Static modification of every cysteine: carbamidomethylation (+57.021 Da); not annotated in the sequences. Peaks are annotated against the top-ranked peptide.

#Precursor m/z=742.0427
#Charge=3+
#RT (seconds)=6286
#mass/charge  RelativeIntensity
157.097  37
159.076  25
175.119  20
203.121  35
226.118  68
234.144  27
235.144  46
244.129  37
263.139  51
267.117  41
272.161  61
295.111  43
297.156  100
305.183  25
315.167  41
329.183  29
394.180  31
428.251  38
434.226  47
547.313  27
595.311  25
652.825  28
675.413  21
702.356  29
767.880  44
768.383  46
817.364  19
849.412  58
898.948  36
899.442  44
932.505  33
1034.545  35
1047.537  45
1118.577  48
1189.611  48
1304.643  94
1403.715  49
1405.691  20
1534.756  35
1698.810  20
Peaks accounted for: {"234.14": "y2", "305.18": "y3", "434.23": "y4", "547.31": "y5", "675.41": "y6", "932.51": "y8", "1047.54": "y9", "1118.58": "y10", "1189.61": "y11", "595.31": "y11^2+", "1304.64": "y12", "652.83": "y12^2+", "1403.72": "y13", "702.36": "y13^2+", "1534.76": "y14", "767.88": "y14^2+", "849.41": "y15^2+", "898.95": "y16^2+", "157.10": "b2", "244.13": "b3", "315.17": "b4", "428.25": "b5", "226.12": "b3-H2O", "297.16": "b4-H2O", "159.08": "internal SA", "235.14": "internal VY-CO", "263.14": "internal VY", "267.12": "internal YM-CO", "272.16": "internal SAI", "295.11": "internal YM", "394.18": "internal VYM", "768.38": "y14^2+ M+1", "899.44": "y16^2+ M+1"}
Proposed sequence: GVSAIVYMVDAADQEKIEASK, confident, 99%
Modifications: none; Molecular formula: C96H158N24O34S; Precursor error: -1.4 ppm; Share of listed intensity explained: 89%; Bond coverage: 17 of 20; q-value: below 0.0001; Source protein: ADP-ribosylation factor-like protein 8A (ARL8A, Q96BM9); Residues: 88-108; Neutral mass: 2223.106 Da; Order taken from the database: G1-V2, Q14-E15, S20-K21

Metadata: Material from Homo sapiens was analysed. Conditions of this sample: material: retinal pigment epithelium, organelle-enriched fraction; clinical group: no AMD (Minnesota Grading System stage 1). The proteins had been digested by trypsin. Instrument | Orbitrap Fusion Lumos.